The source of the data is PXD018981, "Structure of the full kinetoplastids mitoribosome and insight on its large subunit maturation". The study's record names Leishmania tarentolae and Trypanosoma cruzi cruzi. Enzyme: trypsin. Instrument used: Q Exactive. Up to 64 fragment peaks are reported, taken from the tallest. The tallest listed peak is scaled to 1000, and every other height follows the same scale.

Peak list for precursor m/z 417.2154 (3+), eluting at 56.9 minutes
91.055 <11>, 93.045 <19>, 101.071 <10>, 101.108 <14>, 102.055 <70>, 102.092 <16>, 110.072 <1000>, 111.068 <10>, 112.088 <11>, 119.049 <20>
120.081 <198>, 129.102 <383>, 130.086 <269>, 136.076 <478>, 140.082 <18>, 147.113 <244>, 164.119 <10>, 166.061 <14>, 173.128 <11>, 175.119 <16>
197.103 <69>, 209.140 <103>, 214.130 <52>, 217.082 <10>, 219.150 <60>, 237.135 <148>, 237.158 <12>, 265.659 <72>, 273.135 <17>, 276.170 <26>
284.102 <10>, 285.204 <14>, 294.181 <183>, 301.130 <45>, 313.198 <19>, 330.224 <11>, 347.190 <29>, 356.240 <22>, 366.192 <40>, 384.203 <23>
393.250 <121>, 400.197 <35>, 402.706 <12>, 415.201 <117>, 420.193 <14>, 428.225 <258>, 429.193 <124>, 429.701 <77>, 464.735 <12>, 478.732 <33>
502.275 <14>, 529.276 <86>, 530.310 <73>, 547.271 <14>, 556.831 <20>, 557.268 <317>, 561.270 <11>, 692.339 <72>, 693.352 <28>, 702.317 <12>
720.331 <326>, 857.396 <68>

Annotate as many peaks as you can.
y1 (147.113), y2 (294.181), y3 (393.250), y4 (530.310), y4++ (265.659), y5++ (347.190), b2 (214.130), b3 (313.198), b4 (428.225), b5 (557.268), b6 (720.331), b7 (857.396), b8++ (478.732), y1-H2O (129.102), y1-NH3 (130.086), y2-H2O (276.170), y6-H2O++ (402.706), b2-NH3 (197.103), b6-H2O (702.317), b7-H2O++ (420.193), a3 (285.204), a5 (529.276), a6 (692.339), int HV-CO (209.140), int HV (237.135), int YH-CO (273.135), int YH (301.130), int HVF (384.203), int YHV (400.197), imm(K) (101.108), imm(E) (102.055), imm(H) (110.072), imm(R-NH3) (112.088), imm(F) (120.081), imm(Y) (136.076)

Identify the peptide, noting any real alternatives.
GRVDEYHVFK
Probability correct: 0.99

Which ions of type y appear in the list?
y1, y2, y3, y4 and y5.